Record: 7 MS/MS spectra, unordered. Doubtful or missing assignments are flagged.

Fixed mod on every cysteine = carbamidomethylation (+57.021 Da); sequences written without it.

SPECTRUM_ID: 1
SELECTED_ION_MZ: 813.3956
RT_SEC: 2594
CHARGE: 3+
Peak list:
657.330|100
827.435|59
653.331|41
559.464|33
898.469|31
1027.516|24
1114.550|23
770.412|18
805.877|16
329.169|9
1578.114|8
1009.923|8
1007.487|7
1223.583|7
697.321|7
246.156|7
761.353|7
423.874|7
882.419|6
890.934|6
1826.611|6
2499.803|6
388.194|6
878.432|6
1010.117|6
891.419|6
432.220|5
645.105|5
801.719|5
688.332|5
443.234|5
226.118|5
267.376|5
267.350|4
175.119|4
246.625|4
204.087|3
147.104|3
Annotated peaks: {"175.119": "y1 +R", "246.156": "y2 +A", "432.220": "y4 +GE", "657.330": "y6 +PQ", "329.169": "y6++", "770.412": "y7 +L", "827.435": "y8 +G", "898.469": "y9 +A", "1027.516": "y10 +E", "1114.550": "y11 +S", "388.194": "b4", "653.331": "b7 +PPA", "1007.487": "b10 +PQE", "805.877": "b16++", "890.934": "b18++ +GL", "697.321": "b14-NH3++", "761.353": "b15-H2O++", "882.419": "b18-NH3++", "226.118": "internal-PQ"}
Likeliest peptide: GSSRPPAPQENTTSEAGLPQGEAR isolated at M+1 - probable, 90%
Modifications: none | Formula: C99H161N33O39 | Matched intensity: 74% | Order taken from the database: G1-R4, P5-A7, P8-E10, N11-T13, P19-Q20, G21-E22

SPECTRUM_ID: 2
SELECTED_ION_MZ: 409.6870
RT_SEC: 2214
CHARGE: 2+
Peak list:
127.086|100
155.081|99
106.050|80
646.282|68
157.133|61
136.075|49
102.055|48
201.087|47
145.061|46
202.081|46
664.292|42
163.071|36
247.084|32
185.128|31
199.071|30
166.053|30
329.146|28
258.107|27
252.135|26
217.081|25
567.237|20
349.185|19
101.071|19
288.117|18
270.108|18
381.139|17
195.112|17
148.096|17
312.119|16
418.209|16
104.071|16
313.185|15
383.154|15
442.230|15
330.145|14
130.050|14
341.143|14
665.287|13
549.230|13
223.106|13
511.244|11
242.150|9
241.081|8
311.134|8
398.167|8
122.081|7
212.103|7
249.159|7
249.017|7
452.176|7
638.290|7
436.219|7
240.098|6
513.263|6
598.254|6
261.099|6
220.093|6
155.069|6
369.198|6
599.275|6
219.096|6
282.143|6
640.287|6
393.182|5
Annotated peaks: {"106.050": "y1 +S", "163.071": "y2 +G", "220.093": "y3 +G", "383.154": "y4 +Y", "567.237": "y6 +PS", "664.292": "y7 +P", "155.081": "b2 +GP", "252.135": "b3 +P", "349.185": "b4 +P", "436.219": "b5 +S", "599.275": "b6 +Y", "145.061": "y2-H2O", "202.081": "y3-H2O", "452.176": "y5-H2O", "549.230": "y6-H2O", "646.282": "y7-H2O", "418.209": "b5-H2O", "638.290": "b7-H2O", "127.086": "a2", "195.112": "internal-PP", "282.143": "internal-PPS", "136.075": "imm. Y"}
Likeliest peptide: GPPPSYGGS - confident, 99%
Modifications: none | Formula: C36H51N9O13 | Matched intensity: 51% | Order taken from the database: G1-P2

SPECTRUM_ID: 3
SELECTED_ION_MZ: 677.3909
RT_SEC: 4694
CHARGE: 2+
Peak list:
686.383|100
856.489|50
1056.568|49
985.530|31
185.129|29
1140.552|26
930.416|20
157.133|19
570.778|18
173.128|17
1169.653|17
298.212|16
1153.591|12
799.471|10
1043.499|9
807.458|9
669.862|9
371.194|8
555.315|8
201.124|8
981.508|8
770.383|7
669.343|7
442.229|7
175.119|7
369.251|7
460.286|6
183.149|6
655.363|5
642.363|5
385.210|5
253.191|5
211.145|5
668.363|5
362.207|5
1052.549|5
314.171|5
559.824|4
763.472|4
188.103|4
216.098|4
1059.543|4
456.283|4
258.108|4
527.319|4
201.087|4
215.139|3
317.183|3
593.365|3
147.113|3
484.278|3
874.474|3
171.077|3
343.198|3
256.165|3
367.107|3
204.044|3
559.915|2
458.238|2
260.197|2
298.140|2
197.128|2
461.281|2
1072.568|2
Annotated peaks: {"175.119": "y1 +R", "460.286": "y4 +ALT", "686.383": "y6 +PE", "799.471": "y7 +I", "856.489": "y8 +G", "985.530": "y9 +E", "1056.568": "y10 +A", "1169.653": "y11 +I", "185.129": "b2 +AI", "298.212": "b3 +I", "369.251": "b4 +A", "555.315": "b6 +EG", "157.133": "a2", "527.319": "a6", "183.149": "internal-IP-CO", "197.128": "internal-LT-H2O", "201.087": "internal-AE", "211.145": "internal-IP", "215.139": "internal-LT", "258.108": "internal-AEG", "298.140": "internal-PEA", "314.171": "internal-IAE", "371.194": "internal-IAEG"}
Likeliest peptide: AIIAEGIPEALTR - confident, 99%
Modifications: none | Formula: C60H104N16O19 | Matched intensity: 60% | Order taken from the database: A1-I2, P8-E9, A10-T12
Probably mixed in: NTPLCDSFVFR (2+, m/z 678.32): b2 216.098, y6 770.383, y7 930.416, y8 1043.499, y9 1140.552

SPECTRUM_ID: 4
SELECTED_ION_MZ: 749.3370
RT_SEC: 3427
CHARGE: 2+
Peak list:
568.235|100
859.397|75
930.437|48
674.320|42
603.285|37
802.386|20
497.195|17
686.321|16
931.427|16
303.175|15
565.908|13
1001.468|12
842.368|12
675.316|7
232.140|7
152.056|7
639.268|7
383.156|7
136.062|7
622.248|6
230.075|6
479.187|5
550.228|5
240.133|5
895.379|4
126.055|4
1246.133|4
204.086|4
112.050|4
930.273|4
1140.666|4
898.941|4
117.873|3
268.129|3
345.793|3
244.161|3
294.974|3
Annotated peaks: {"232.140": "y2 +GR", "303.175": "y3 +A", "603.285": "y6 +GNE", "674.320": "y7 +A", "802.386": "y8 +Q", "859.397": "y9 +G", "930.437": "y10 +A", "1001.468": "y11 +A", "268.129": "b3 +(pyro)-QGV", "383.156": "b4 +D", "497.195": "b5 +N", "568.235": "b6 +A", "639.268": "b7 +A", "895.379": "b10 +GQA", "842.368": "y9-NH3", "479.187": "b5-H2O", "550.228": "b6-H2O", "622.248": "b7-NH3", "240.133": "a3", "230.075": "internal-DN"}
Likeliest peptide: (pyro)-QGVDNAAGQAGNEAGR - confident, 99%
Modifications: cyclisation to pyroglutamate on the N-terminus | Formula: C58H92N22O25 | Matched intensity: 80% | Order taken from the database: Q1-V3, G11-E13, G15-R16

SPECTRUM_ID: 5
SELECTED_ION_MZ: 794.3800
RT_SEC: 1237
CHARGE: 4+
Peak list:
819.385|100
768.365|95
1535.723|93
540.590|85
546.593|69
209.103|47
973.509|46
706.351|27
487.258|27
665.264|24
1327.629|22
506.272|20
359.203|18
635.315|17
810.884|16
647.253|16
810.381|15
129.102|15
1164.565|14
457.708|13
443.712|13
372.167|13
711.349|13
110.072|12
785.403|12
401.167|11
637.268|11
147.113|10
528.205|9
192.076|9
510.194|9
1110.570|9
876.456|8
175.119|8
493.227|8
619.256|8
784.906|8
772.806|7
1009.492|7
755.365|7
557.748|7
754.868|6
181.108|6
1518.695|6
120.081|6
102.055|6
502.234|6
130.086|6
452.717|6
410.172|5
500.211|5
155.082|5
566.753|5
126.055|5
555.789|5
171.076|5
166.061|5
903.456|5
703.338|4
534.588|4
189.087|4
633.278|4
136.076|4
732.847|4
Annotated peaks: {"175.119": "y1 +R", "359.203": "y3 +PS", "506.272": "y4 +F", "635.315": "y5 +E", "706.351": "y6 +A", "876.456": "y8 +GI", "973.509": "y9 +P", "487.258": "y9++", "1110.570": "y10 +H", "555.789": "y10++", "711.349": "y13++ +SSH", "754.868": "y14++ +S", "819.385": "y15++ +E", "546.593": "y15+++", "810.381": "y15-H2O++", "102.055": "imm. E", "110.072": "imm. H", "120.081": "imm. F", "755.365": "y14++ isotope", "810.884": "y15-H2O++ isotope"}
Likeliest peptide: (carb)-ESRGSESGIFTNTKESSSHHPGIAEFPSR - probable, 90%
Modifications: carbamylation on the N-terminus | Formula: C133H204N42O49 | Matched intensity: 40% | Order taken from the database: E1-K14, S17-H19, G22-I23, P27-S28

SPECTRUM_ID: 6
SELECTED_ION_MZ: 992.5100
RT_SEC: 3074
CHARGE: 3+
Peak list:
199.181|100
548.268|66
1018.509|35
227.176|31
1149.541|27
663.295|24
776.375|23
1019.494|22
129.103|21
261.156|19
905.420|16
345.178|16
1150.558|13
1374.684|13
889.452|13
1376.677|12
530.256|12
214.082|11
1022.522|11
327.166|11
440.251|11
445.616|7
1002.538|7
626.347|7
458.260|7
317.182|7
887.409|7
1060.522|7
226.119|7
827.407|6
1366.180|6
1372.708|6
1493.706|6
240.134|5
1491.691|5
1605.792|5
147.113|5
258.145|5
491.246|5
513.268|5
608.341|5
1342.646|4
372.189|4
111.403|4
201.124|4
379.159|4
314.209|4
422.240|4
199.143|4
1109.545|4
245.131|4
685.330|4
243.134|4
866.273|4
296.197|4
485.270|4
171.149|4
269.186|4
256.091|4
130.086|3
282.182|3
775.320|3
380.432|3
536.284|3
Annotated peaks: {"147.113": "y1 +K", "261.156": "y2 +N", "491.246": "y4 +TE", "548.268": "y5 +G", "663.295": "y6 +D", "776.375": "y7 +L", "905.420": "y8 +E", "1018.509": "y9 +L", "1149.541": "y10 +M", "1376.677": "y12 +NL", "1491.691": "y13 +D", "1109.545": "y19++", "1374.684": "y25++", "227.176": "b2 +LI", "314.209": "b3 +S", "458.260": "b5 +SG", "129.103": "y1-H2O", "130.086": "y1-NH3", "372.189": "y3-H2O", "530.256": "y5-H2O", "887.409": "y8-H2O", "1150.558": "y20-NH3++", "1366.180": "y25-NH3++", "296.197": "b3-H2O", "440.251": "b5-H2O", "199.181": "a2", "171.149": "internal-VV-CO", "199.143": "internal-VV", "201.124": "internal-IS", "240.134": "internal-EK-H2O", "243.134": "internal-LE", "245.131": "internal-LM", "258.145": "internal-EK", "345.178": "internal-ISSG"}
Likeliest peptide: LISSGLSVVEQEKLDNLMLELDGTENK isolated at M+1 - possible, 60%; else LISSGLSVVEQ(deam)EKLDNLMLELDGTENK - unlikely, 30%

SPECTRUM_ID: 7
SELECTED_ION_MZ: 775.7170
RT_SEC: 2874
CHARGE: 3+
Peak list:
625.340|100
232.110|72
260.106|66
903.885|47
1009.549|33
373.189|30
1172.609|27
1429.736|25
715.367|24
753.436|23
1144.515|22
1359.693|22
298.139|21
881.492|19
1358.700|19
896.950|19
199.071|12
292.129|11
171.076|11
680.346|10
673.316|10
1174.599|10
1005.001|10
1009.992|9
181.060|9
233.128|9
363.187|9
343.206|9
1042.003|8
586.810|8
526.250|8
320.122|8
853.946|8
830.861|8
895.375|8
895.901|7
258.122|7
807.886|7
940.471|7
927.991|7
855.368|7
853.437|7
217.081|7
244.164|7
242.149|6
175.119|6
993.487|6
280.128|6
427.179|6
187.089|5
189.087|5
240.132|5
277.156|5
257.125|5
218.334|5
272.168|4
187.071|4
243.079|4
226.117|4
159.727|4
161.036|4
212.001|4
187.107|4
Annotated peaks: {"175.119": "y1 +R", "272.168": "y2 +P", "343.206": "y3 +A", "625.340": "y6 +PGQ", "753.436": "y7 +K", "881.492": "y8 +Q", "1009.549": "y9 +Q", "1172.609": "y10 +Y", "586.810": "y10++", "1358.700": "y11 +W", "1429.736": "y12 +A", "715.367": "y12++", "853.437": "y14++ +YL", "896.950": "y15++ +S", "940.471": "y16++ +S", "257.125": "internal-GQA", "853.946": "y14++ isotope", "1359.693": "y11 isotope"}
Likeliest peptide: (carb)-QSVSSSYLAWYQQKPGQAPR isolated at M+1 - likely, 80%; else (carb)-Q(deam)SVSSSYLAWYQQKPGQAPR - unlikely, 10%

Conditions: The analysed material came from Homo sapiens. Fragmentation method: HCD.